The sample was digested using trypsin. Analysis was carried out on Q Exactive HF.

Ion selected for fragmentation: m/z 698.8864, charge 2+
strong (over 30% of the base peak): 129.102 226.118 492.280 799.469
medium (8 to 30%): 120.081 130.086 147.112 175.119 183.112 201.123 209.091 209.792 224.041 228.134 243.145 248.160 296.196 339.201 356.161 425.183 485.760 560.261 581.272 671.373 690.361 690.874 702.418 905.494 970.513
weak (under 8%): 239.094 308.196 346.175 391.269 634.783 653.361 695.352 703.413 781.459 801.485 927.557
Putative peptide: (-17.03)-QMLNKPPLPFTK
Est. probability: 0.99
Could also be: nothing close
PTMs: cyclisation to pyroglutamate on the N-terminus
Theoretical neutral mass: 1395.7584 Da
Mass error: -0.1 ppm
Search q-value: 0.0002
Measured neutral mass: 1395.758 Da
Order taken from the database: Q1-L3, P7-L8, P9-F10
Annotation: F immonium = 120.081; y1-H2O = 129.102; y1-NH3 = 130.086; y1 = 147.112; LN internal = 228.134; NK internal = 243.145; y2 = 248.160; PPL internal = 308.196; PFT internal = 346.175; b3 = 356.161; y4 = 492.280; b5-NH3 = 581.272; PPLPFT internal = 653.361; b6 = 695.352; y6 = 702.418; y7-H2O = 781.459; y7 = 799.469; b8 = 905.494; y8 = 927.557